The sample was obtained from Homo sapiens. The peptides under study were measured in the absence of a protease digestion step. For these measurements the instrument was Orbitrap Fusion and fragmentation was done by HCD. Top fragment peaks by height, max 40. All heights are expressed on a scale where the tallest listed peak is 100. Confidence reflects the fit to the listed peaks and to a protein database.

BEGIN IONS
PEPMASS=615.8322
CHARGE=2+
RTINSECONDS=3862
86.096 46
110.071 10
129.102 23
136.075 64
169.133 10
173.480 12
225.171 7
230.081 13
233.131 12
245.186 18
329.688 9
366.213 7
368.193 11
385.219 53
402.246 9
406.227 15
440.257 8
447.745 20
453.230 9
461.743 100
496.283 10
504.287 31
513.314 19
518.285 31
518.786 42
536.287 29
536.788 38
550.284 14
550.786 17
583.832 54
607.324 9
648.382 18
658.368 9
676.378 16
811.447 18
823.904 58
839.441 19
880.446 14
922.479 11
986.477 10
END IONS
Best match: RLDKYYM[Oxidation]LI
Confidence: 99%
Runners-up: -
Elemental formula: C57H91N13O15S; Theoretical neutral mass: 1229.6478 Da; Mass error: +1.6 ppm; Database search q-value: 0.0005; Species: Homo sapiens; Observed mass: 1229.650 Da
Ions assigned:
mz,ion
86.10,imm(L/I)
136.08,imm(Y)
245.19,y2
329.69,b5-H2O++
368.19,b3-NH3
385.22,b3
496.28,b4-NH3
513.31,b4
550.28,b8++
550.79,b8++ isotope
583.83,p-CH4SO++
607.32,p-NH3++
648.38,a5
658.37,b5-H2O
676.38,b5
811.45,a6
839.44,b6
922.48,b7-CH4SO
986.48,b7